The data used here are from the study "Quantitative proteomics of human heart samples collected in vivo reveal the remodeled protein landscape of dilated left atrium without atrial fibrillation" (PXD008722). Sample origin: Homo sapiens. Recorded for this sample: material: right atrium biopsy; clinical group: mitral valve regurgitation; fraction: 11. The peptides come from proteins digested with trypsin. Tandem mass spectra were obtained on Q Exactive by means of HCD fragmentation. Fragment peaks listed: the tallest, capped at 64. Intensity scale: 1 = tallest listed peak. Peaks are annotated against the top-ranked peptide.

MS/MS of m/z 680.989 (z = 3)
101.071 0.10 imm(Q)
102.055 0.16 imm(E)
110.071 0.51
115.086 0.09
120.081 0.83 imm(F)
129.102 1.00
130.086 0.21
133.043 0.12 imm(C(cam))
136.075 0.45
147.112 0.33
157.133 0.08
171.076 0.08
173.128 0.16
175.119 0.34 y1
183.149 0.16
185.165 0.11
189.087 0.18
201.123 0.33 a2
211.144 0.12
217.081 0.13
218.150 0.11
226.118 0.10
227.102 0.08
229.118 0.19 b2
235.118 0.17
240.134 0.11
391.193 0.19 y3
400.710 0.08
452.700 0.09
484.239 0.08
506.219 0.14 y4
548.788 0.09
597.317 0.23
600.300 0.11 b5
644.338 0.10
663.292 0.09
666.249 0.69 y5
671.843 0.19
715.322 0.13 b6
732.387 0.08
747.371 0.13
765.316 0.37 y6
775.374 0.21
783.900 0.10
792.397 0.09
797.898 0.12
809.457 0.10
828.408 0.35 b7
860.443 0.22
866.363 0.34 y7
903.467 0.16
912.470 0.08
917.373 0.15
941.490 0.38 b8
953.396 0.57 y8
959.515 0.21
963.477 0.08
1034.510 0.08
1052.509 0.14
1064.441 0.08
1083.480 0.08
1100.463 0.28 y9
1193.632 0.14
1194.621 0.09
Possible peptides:
1. VEDKQDLLFSTVC(cam)DSER, probability 99%
Modifications: carbamidomethylation on C13; Calculated monoisotopic mass: 2039.9470 Da; Bonds covered: 12 of 16; Source protein: Cardiomyopathy-associated protein 5 (CMYA5, Q8N3K9); Location: 1491-1507; Organism: Homo sapiens; Precursor neutral mass: 2039.945 Da; Stretches of unproven order: V1-E2, D3-Q5, S15-E16